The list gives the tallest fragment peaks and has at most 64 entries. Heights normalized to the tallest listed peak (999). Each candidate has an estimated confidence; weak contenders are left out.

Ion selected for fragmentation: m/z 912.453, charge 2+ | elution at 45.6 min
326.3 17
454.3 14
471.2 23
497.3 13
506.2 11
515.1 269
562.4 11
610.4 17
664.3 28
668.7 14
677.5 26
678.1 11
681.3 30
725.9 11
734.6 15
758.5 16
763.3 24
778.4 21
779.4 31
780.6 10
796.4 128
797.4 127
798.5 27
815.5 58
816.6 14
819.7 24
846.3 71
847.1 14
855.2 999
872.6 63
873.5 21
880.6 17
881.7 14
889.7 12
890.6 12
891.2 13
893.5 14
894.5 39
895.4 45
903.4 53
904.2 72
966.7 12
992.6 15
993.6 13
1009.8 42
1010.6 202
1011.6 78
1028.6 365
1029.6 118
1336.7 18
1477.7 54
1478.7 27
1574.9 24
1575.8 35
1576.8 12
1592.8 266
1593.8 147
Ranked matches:
1. DALGNPIDGRGPVNTDGR | 0.99
Molecular formula: C74H122N26O28
Matched intensity: 76%
Bonds covered: 8 of 17
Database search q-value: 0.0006
Specificity: one end was not made by the enzyme
Stretches of unproven order: L3-N5, P6-I7, G9-R10, G11-T15, G17-R18
Peaks accounted for: 471.2 (b5) | 515.1 (y10++) | 664.3 (b7-NH3) | 677.5 (y13++) | 681.3 (b7) | 778.4 (b8-H2O) | 779.4 (b8-NH3) | 780.6 (b8-NH3 M+1) | 796.4 (b8) | 815.5 (y8) | 816.6 (y8 M+1) | 819.7 (y16++) | 855.2 (y17++) | 903.4 (p-H2O++) | 1010.6 (y10-H2O) | 1028.6 (y10) | 1029.6 (y10 M+1) | 1477.7 (b15) | 1478.7 (b15 M+1) | 1574.9 (b16-H2O) | 1575.8 (b16-NH3) | 1576.8 (b16-NH3 M+1) | 1592.8 (b16) | 1593.8 (b16 M+1)

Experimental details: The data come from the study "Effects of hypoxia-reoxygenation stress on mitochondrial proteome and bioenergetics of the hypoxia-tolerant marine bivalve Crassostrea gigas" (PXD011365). The sample under study is from Magallana gigas. Recorded for this sample: material: gill mitochondria. Digestion was done with trypsin. The data were collected using CID fragmentation. MS2 resolution: low (0.5 m/z tolerance).